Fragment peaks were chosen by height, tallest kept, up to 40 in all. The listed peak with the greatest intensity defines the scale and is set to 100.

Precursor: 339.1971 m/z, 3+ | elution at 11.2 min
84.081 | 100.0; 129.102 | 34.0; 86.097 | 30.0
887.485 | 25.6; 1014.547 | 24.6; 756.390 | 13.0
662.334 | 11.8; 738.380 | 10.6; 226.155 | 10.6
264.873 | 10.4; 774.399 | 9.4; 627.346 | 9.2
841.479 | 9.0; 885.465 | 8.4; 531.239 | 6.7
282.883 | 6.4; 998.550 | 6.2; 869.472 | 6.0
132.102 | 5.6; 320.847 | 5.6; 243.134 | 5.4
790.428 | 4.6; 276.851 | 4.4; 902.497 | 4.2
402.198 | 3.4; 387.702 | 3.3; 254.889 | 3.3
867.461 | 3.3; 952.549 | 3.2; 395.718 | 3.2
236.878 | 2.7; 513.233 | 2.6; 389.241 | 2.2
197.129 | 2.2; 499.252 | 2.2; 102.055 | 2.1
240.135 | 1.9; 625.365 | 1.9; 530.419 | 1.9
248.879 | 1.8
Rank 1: KPKSGEKEI (near certain, 99%)
Modified residues: none
Elemental formula: C44H78N12O15
Monoisotopic mass: 1014.5710 Da
Precursor error: -1.5 ppm
Bonds covered: 5 of 8
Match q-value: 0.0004
Observed mass: 1014.569 Da
Residues whose order the peaks leave open: S4-E6, K7-E8
Fragment matches:
84.081 | 100.0 "immonium K-NH3"; 129.102 | 34.0 "n/a"; 86.097 | 30.0 "immonium L/I"
887.485 | 25.6 "y8"; 1014.547 | 24.6 "n/a"; 756.390 | 13.0 "n/a"
662.334 | 11.8 "y6"; 738.380 | 10.6 "n/a"; 226.155 | 10.6 "b2"
264.873 | 10.4 "n/a"; 774.399 | 9.4 "n/a"; 627.346 | 9.2 "b6"
841.479 | 9.0 "n/a"; 885.465 | 8.4 "n/a"; 531.239 | 6.7 "n/a"
282.883 | 6.4 "n/a"; 998.550 | 6.2 "n/a"; 869.472 | 6.0 "y8-H2O"
132.102 | 5.6 "y1"; 320.847 | 5.6 "n/a"; 243.134 | 5.4 "y2-H2O"
790.428 | 4.6 "y7"; 276.851 | 4.4 "n/a"; 902.497 | 4.2 "n/a"
402.198 | 3.4 "int KSGE"; 387.702 | 3.3 "n/a"; 254.889 | 3.3 "n/a"
867.461 | 3.3 "b8-NH3"; 952.549 | 3.2 "n/a"; 395.718 | 3.2 "y7 2+"
236.878 | 2.7 "n/a"; 513.233 | 2.6 "n/a"; 389.241 | 2.2 "y3"
197.129 | 2.2 "n/a"; 499.252 | 2.2 "int PKSGE"; 102.055 | 2.1 "immonium E"
240.135 | 1.9 "n/a"; 625.365 | 1.9 "n/a"; 530.419 | 1.9 "n/a"
248.879 | 1.8 "n/a"

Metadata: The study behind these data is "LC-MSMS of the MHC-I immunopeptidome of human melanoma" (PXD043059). Species of origin: Homo sapiens. The sample: extract: MHC class I immunoprecipitated peptides. No digest: the peptides were measured without adding a protease. MS/MS acquired on orbitrap.